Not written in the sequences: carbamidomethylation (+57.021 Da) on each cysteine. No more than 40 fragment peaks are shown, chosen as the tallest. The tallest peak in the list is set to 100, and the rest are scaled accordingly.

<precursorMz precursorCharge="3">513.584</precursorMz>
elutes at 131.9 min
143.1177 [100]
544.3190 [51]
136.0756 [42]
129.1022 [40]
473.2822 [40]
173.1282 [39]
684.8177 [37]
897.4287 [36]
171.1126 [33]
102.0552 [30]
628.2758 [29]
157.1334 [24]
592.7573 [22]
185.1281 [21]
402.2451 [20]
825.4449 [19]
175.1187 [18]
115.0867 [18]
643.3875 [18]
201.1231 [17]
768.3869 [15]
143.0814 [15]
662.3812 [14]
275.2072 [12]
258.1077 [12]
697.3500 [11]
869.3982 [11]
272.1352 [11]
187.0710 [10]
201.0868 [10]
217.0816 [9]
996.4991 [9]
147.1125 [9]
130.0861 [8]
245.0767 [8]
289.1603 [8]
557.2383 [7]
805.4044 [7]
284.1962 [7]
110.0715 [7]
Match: GILAADESTGSM(ox)DKK
Confidence: secure
Chemical formula: C62H107N17O26S
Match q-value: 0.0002
Source protein: Fructose-bisphosphate aldolase (bma-aldo-1, A0A0H5S7G0)
Position in protein: 29-43
Organism: Brugia malayi
Fragment ions: 143.1177: a2; 129.1022: y1-H2O; 684.8177: y13^2+; 897.4287: b10-H2O; 171.1126: b2; 102.0552: imm E; 628.2758: y12^2+; 592.7573: y11^2+; 275.2072: y2; 258.1077: internal AAD; 869.3982: y8; 147.1125: y1; 130.0861: y1-NH3; 557.2383: y10^2+; 805.4044: y8-CH4SO; 284.1962: b3

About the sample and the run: Biological source: Brugia malayi. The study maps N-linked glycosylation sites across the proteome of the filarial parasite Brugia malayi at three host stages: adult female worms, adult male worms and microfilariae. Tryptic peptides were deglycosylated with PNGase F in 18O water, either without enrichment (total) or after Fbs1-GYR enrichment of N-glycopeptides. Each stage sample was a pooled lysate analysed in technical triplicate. Sample details: material: whole worms; time: adult male; treatment: PNGase F deglycosylation in 18O water; extract: total tryptic peptides (no enrichment). The proteins underwent trypsin digestion. The data come from Q Exactive.